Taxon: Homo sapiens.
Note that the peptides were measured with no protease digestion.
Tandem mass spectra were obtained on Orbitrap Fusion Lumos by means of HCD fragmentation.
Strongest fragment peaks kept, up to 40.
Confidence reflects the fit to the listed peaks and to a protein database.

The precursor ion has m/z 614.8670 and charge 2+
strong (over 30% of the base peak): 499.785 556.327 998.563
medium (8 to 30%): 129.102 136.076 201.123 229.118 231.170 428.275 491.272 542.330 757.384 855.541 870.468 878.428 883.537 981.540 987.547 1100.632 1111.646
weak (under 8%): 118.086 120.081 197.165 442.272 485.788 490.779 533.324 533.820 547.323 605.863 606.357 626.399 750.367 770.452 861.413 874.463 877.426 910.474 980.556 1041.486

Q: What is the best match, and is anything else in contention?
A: KLIRDGSIDLV
ID confidence: secure
Not ruled out: n/a

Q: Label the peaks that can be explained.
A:
* 118.09 = y1+
* 231.17 = y2+
* 874.46 = y8+
* 987.55 = y9+
* 1100.63 = y10+
* 626.40 = b5+
* 770.45 = b7+
* 883.54 = b8+
* 442.27 = b8++
* 998.56 = b9+
* 499.79 = b9++
* 1111.65 = b10+
* 556.33 = b10++
* 980.56 = b9-H2O+
* 981.54 = b9-NH3+
* 490.78 = b9-H2O++
* 491.27 = b9-NH3++
* 547.32 = b10-H2O++
* 855.54 = a8+
* 605.86 = prec-H2O++
* 606.36 = prec-NH3++
* 201.12 = int(SI)
* 229.12 = int(ID)

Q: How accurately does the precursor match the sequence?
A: theoretical_mz=614.8666; error=+0.6 ppm.

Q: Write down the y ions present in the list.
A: y1, y2, y8, y9 and y10.

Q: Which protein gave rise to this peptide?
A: Carbamoyl-phosphate synthase [ammonia], mitochondrial (CPS1, P31327), residues 1425 to 1435.

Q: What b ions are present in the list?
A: b5, b7, b8, b9 and b10.